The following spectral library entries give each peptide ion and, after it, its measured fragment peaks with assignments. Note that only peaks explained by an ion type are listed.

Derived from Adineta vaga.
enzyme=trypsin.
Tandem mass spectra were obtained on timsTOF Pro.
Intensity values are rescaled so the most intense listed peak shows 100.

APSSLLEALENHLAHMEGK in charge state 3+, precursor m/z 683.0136
2047.030 : 72 (precursor) | 1975.993 : 100 (y18) | 1957.980 : 9 (y18-H2O) | 1878.938 : 55 (y17) | 1860.929 : 10 (y17-H2O) | 1843.908 : 5 (b17) | 1791.905 : 21 (y16) | 1704.874 : 15 (y15)
1591.789 : 35 (y14) | 1573.771 : 4 (y14-H2O) | 1478.705 : 25 (y13) | 1460.695 : 8 (y13-H2O) | 1349.665 : 14 (y12) | 1278.627 : 4 (y11) | 1262.634 : 3 (b12) | 1165.538 : 3 (y10)
1036.502 : 8 (y9) | 931.466 : 4 (y17-NH3(2+)) | 922.453 : 6 (y8) | 913.446 : 2 (b17-H2O(2+)) | 843.933 : 2 (y15-H2O(2+)) | 785.397 : 7 (y7) | 769.411 : 3 (b8) | 698.373 : 3 (b7)
672.313 : 9 (y6) | 601.277 : 6 (y5) | 583.279 : 3 (y10(2+)) | 569.330 : 3 (b6) | 541.335 : 2 (a6) | 498.294 : 2 (internal PSSLL) | 464.218 : 3 (y4) | 456.246 : 4 (b5)
438.236 : 2 (b5-H2O) | 428.252 : 3 (a5) | 385.210 : 2 (internal PSSL) | 325.151 : 2 (b4-H2O) | 256.129 : 2 (b3)
Confidence: 0.99

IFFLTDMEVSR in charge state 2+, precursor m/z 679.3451
1244.590 : 6 (y10) | 1097.529 : 83 (y9) | 1079.516 : 12 (y9-H2O) | 950.461 : 64 (y8) | 837.376 : 100 (y7) | 736.332 : 38 (y6) | 621.303 : 30 (y5) | 604.348 : 4 (b5-H2O)
509.276 : 4 (internal FFLT) | 477.233 : 3 (internal FLTD) | 419.194 : 4 (y7(2+)) | 408.229 : 28 (b3) | 361.215 : 22 (y3) | 344.197 : 3 (y3-NH3) | 295.146 : 8 (internal FF) | 261.161 : 15 (b2)
233.167 : 28 (a2)
Confidence: 0.99

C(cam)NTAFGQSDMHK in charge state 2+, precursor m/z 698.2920
1395.582 : 100 (precursor) | 1121.502 : 35 (y10) | 1103.488 : 7 (y10-H2O) | 1020.458 : 34 (y9) | 963.355 : 4 (b9-H2O) | 949.420 : 54 (y8) | 802.351 : 63 (y7) | 784.341 : 7 (y7-H2O)
745.327 : 9 (y6) | 689.289 : 20 (precursor-H2O(2+)) | 617.273 : 24 (y5) | 530.240 : 6 (y4) | 447.167 : 12 (b4) | 430.137 : 4 (b4-NH3) | 429.157 : 13 (b4-H2O) | 415.211 : 12 (y3)
376.129 : 12 (b3) | 358.122 : 11 (b3-H2O) | 284.173 : 5 (y2) | 275.081 : 16 (b2)
Confidence: 0.99